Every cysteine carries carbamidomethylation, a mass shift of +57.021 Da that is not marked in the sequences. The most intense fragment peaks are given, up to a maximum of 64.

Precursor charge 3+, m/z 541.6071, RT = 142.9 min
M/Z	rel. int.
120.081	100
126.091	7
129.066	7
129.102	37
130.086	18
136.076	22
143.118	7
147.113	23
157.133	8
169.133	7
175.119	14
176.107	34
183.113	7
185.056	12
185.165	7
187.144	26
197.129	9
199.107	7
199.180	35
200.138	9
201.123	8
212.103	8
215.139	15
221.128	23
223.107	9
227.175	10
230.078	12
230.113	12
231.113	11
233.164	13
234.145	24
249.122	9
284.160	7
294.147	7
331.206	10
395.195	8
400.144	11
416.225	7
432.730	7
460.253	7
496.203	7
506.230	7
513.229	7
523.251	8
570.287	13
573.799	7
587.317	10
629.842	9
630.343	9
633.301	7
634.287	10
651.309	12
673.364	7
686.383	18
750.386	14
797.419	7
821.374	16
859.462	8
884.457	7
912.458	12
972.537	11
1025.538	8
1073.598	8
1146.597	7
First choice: DNSTLLTQVQQTM[Oxidation]K 0.99
Monoisotopic mass: 1621.7981 Da
Precursor error: +0.8 ppm
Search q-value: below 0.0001
From protein: Dynactin subunit 2 (dctn2, Q7T3H1)
Position in protein: 370-383
Measured neutral mass: 1621.799 Da
Fragment assignments: 129.102 [y1-H2O] | 130.086 [y1-NH3] | 147.113 [y1] | 230.078 [b2] | 294.147 [y2] | 395.195 [y3] | 400.144 [b4-H2O] | 506.230 [y4-NH3] | 513.229 [b5-H2O] | 523.251 [y4] | 587.317 [y5-CH4SO] | 633.301 [y5-H2O] | 634.287 [y5-NH3] | 651.309 [y5] | 686.383 [y6-CH4SO] | 750.386 [y6]

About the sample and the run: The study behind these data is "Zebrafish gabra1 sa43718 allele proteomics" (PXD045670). Sample organism: Danio rerio. Digestion of the proteins employed trypsin. Measured on Q Exactive.